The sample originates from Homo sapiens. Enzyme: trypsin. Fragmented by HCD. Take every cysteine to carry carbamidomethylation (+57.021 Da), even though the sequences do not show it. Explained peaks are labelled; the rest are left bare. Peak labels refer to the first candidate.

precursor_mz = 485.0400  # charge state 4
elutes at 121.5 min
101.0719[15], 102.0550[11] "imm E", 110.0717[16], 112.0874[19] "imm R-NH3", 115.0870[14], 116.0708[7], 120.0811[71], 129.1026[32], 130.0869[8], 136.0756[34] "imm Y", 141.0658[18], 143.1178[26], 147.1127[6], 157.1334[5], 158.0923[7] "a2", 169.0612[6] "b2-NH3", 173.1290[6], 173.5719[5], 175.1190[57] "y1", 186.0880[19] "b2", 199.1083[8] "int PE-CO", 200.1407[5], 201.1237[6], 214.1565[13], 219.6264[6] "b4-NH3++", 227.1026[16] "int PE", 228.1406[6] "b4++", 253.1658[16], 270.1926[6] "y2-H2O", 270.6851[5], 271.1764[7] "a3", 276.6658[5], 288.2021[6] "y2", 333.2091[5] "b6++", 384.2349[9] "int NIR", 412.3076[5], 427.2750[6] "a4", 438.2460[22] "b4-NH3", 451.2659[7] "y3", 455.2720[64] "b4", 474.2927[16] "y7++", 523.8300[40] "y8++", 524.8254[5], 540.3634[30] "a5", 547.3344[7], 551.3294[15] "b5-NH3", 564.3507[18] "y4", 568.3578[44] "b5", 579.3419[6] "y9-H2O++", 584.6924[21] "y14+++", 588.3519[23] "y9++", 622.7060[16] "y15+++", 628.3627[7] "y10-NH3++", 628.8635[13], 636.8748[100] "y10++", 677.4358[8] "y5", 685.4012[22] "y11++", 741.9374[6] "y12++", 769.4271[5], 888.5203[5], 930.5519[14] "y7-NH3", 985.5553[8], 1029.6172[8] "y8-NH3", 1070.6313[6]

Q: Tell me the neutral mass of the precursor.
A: First m/z − 1.00728, then × 4: 1936.131 Da.

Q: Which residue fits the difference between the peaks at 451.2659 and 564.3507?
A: The separation is 113.0848, consistent with leucine or isoleucine (L/I) at residue mass 113.0841.

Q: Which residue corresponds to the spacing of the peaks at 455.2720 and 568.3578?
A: The difference is 113.0858, which corresponds to leucine or isoleucine (L/I), residue mass 113.0841.

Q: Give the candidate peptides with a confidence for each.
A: {"ANIRLPPEVNRILYIR": "very high, 99%"}

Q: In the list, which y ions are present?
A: y1, y2, y3, y4, y5, y7, y8, y9, y10, y11, y12, y14 and y15.

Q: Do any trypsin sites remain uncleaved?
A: The enzyme failed to cut after R4 and R11, giving a count of 2.

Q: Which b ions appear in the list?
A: b2, b4, b5 and b6.

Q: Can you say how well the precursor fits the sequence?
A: The calculated value is m/z 485.0415, and the resulting error is -3.2 ppm.